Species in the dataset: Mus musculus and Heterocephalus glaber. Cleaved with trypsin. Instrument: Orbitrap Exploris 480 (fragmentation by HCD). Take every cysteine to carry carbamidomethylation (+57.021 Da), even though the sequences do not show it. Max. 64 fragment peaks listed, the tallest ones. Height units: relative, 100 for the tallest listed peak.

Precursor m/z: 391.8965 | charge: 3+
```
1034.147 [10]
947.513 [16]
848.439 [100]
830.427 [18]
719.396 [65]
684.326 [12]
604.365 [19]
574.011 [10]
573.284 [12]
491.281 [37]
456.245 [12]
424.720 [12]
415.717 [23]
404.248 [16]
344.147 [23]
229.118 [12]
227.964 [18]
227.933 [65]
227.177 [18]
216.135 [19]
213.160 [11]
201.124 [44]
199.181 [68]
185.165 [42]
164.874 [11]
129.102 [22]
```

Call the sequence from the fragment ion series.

With m/z 391.8965 and charge 3+, the precursor has a neutral mass of 1172.668 Da.

y ions: C-terminus first, starting mass water plus a proton (19.018):
y? 404.248: +385.230 = a gap, left open
y? 491.281: +87.033 = S
y? 604.365: +113.084 = L/I
y? 719.396: +115.031 = D
y? 848.439: +129.043 = E
y? 947.513: +99.074 = V
What is left from the last y ion to MH+: 226.16 = tentatively L/I + L/I

Combined: <226.16>VEDLS<385.230>. These steps give only the mass of each gap. Mass does not tell L from I, so L stands for either.

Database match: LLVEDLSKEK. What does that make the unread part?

- LL: calculated 226.168, observed 226.16
- KEK: calculated 385.233, observed 385.230
Its calculated mass is 1172.665 Da, and the precursor gives 1172.668.

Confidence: secure
Peak assignments: 848.439 [y7] | 199.181 [a2] | 719.396 [y6] | 201.124 [LS internal] | 185.165 [LV-CO internal] | 491.281 [y4] | 344.147 [VED internal] | 415.717 [y7-H2O²⁺] | 129.102 [y1-H2O] | 604.365 [y5] | 216.135 [SK internal] | 227.177 [b2] | 830.427 [y7-H2O] | 404.248 [y3] | 947.513 [y8] | 229.118 [VE internal] | 424.720 [y7²⁺] | 213.160 [LV internal]